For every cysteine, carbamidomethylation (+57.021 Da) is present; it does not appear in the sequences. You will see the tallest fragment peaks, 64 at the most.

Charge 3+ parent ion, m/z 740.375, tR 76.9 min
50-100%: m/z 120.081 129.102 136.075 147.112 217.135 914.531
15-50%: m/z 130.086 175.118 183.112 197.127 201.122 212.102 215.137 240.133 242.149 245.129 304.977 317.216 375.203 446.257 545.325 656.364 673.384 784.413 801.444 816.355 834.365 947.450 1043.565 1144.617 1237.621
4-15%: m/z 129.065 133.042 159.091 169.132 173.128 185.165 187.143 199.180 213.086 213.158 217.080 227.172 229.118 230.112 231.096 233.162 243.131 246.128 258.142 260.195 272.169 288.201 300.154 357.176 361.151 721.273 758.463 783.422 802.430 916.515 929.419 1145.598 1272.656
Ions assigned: {"129.10": "y1-18", "147.11": "y1", "914.53": "y8", "801.44": "y7", "1144.62": "y10", "201.12": "int(VE-28)", "1043.57": "y9", "317.22": "y3", "446.26": "y4", "545.33": "y5", "834.37": "b7", "130.09": "y1-17", "242.15": "int(LQ)", "240.13": "b2-18", "947.45": "b8", "784.41": "y7-17", "215.14": "int(EL-28)", "212.10": "int(QT-18)", "673.38": "y6", "816.36": "b7-18", "656.36": "y6-17", "199.18": "int(LL-28)", "231.10": "int(TE)", "783.42": "y7-18", "229.12": "int(VE)", "217.08": "int(DT)", "133.04": "imm C(cam)", "721.27": "b6", "230.11": "int(QT)", "1272.66": "y11", "929.42": "b8-18", "258.14": "b2", "243.13": "int(EL)", "361.15": "int(SCL)", "260.20": "y2", "227.17": "int(LL)", "357.18": "int(QVE)", "300.15": "int(EGL)", "213.09": "int(TE-18)"}
Candidates:
* EKDTSCLLQTELQQVEGLK	almost certain
PTMs: only the fixed ones
Molecular formula: C93H159N25O35S
Monoisotopic mass: 2218.1151 Da
Share of listed intensity explained: 66%
Bond coverage: 14 of 18
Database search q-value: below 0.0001
Protein: RUN and FYVE domain-containing protein 1 (Rufy1, Q8BIJ7)
Location: 572-590
Measured neutral mass: 2218.103 Da

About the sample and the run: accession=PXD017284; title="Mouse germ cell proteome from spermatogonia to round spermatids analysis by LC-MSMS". Taxon: Mus musculus. Sample details: material: male germ cells; fraction: fraction 1. The peptides result from digestion with trypsin. The instrument in this experiment was Q Exactive HF; ions were fragmented by HCD.